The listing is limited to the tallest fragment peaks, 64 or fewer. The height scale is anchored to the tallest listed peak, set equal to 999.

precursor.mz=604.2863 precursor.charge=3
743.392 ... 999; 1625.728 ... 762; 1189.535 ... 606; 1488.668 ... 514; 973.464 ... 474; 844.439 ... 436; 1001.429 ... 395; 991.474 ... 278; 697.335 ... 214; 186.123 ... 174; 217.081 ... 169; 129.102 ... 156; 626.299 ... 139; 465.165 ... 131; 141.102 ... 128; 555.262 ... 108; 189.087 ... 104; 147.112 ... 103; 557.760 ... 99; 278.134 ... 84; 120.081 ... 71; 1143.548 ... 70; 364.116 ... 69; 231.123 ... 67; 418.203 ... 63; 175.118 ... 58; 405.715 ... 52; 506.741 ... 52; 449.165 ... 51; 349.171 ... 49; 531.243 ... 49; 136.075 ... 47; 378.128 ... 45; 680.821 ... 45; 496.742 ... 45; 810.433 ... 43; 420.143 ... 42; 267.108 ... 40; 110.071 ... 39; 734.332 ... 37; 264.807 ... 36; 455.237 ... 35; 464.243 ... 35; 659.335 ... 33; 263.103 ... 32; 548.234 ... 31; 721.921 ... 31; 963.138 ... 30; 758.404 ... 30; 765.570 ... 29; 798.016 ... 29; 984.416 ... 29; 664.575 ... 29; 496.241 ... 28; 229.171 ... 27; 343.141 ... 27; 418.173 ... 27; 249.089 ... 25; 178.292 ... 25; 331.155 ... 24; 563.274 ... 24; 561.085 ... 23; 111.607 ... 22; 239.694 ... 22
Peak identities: 1488.668 = y(13) | 1001.429 = b(8) | 697.335 = y(6) | 626.299 = y(5) | 555.262 = y(4) | 557.760 = b(9)²⁺ | 278.134 = y(4)²⁺ | 120.081 = imm. F | 418.203 = y(3) | 175.118 = y(1) | 405.715 = y(7)²⁺ | 506.741 = y(9)²⁺ | 349.171 = y(6)²⁺ | 110.071 = imm. H
Possible identities: {"KH[Carbamidomethyl]EAFESDLAAHQDR": "tentative, 45%", "K[Carbamidomethyl]HEAFESDLAAHQDR": "doubtful, 35%", "[Carbamidomethyl]-KHEAFESDLAAHQDR": "doubtful, 10%", "something else": "doubtful, 10%"}
Positional isomers that this scan does not fully resolve.

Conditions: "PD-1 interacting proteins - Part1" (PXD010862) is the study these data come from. Sample from Mus musculus. Experimental condition: material: CD4+ effector T cells; extract: Strep-Tactin affinity purification of PD-1 complexes. Digested with trypsin. MS instrument: Orbitrap Fusion Lumos. Peaks come from MaxQuant's processed lists, in which most multiply charged fragments are given as 1+.